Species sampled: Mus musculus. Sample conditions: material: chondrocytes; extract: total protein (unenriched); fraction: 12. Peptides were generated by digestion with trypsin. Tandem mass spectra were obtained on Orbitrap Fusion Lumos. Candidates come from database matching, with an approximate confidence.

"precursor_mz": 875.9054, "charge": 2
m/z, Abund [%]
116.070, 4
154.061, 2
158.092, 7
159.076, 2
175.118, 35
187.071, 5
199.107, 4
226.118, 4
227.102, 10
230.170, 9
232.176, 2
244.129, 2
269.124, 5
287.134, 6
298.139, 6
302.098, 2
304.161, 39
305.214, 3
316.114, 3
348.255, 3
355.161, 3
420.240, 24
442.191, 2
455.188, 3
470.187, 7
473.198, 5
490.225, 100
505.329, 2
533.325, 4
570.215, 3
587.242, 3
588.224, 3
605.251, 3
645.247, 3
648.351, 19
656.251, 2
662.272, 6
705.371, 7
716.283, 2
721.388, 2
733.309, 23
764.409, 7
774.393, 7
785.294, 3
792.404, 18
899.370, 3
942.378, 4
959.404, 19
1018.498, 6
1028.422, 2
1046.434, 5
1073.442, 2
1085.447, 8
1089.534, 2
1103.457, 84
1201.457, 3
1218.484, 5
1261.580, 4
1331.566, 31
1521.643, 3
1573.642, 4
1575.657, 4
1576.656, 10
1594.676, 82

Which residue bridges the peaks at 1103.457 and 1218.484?
The difference is 115.027, which corresponds to aspartate (D), residue mass 115.027.

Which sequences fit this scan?
(tmtpro)-DLDGSPEAGDGEER [99%]

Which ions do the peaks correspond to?
158.092 y1-NH3+, 159.076 int. GE-CO, 175.118 y1+, 187.071 int. GE, 199.107 int. PE-CO, 227.102 int. PE, 287.134 y2-NH3+, 298.139 int. PEA, 302.098 int. DGE, 304.161 y2+, 305.214 tag ion, 316.114 int. GEE, 355.161 int. PEAG, 420.240 b1+, 470.187 int. PEAGD, 473.198 y4-NH3+, 490.225 y4+, 505.329 a2+, 533.325 b2+, 587.242 y5-H2O+, 588.224 y5-NH3+, 605.251 y5+, 645.247 y6-NH3+, 648.351 b3+, 662.272 y6+, 705.371 b4+, 716.283 y7-NH3+, 733.309 y7+, 764.409 a5+, 774.393 b5-H2O+, 792.404 b5+, 942.378 y9-NH3+, 959.404 y9+, 1018.498 b7+, 1028.422 y10-H2O+, 1046.434 y10+, 1085.447 y11-H2O+, 1089.534 b8+, 1103.457 y11+, 1201.457 y12-NH3+, 1218.484 y12+, 1261.580 b10+, 1331.566 y13+

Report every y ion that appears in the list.
y1, y2, y4, y5, y6, y7, y9, y10, y11, y12 and y13.